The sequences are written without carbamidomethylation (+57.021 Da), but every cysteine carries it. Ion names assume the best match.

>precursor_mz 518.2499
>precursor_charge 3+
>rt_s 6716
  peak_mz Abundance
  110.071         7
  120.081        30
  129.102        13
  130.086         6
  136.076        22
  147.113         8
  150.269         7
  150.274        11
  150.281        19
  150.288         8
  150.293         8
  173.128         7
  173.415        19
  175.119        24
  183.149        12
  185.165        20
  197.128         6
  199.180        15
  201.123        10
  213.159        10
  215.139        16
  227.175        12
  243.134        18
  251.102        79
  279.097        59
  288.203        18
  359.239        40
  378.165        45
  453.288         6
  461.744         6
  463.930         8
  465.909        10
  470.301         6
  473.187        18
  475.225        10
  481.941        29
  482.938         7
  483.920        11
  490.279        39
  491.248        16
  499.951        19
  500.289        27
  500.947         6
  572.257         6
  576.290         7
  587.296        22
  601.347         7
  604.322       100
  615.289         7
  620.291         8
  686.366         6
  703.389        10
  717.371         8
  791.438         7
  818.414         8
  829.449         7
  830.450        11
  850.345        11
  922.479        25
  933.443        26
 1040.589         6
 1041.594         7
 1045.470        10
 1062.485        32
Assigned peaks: [(175.119, "y1 +R"), (288.203, "y2 +I"), (359.239, "y3 +A"), (490.279, "y4 +M"), (604.322, "y5 +N"), (703.389, "y6 +V"), (818.414, "y7 +D"), (933.443, "y8 +D"), (1062.485, "y9 +E"), (279.097, "b2 +DY"), (378.165, "b3 +V"), (491.248, "b4 +I"), (620.291, "b5 +E"), (850.345, "b7 +DD"), (587.296, "y5-17"), (686.366, "y6-17"), (251.102, "a2"), (185.165, "int(VI-28)"), (213.159, "int(VI)"), (215.139, "int(IE-28)"), (243.134, "int(IE)"), (473.187, "int(IEDD)"), (136.076, "immonium Y")]
Putative peptide: DYVIEDDVNMAIR
Estimated confidence: confident
Close rivals: n/a
Modified residues: none
Formula: C66H105N17O24S
Theoretical neutral mass: 1551.7239 Da
Intensity explained: 59%
Backbone bonds with an ion: 11 of 12
Source protein: DNA replication licensing factor MCM2 (MCM2, P49736)
Location: 784-796
Protein's organism: Homo sapiens
Precursor neutral mass: 1551.728 Da

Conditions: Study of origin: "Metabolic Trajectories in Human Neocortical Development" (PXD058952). Source species: Homo sapiens. The digest was prepared with trypsin. Tandem mass spectra were obtained on Orbitrap Fusion by means of HCD fragmentation.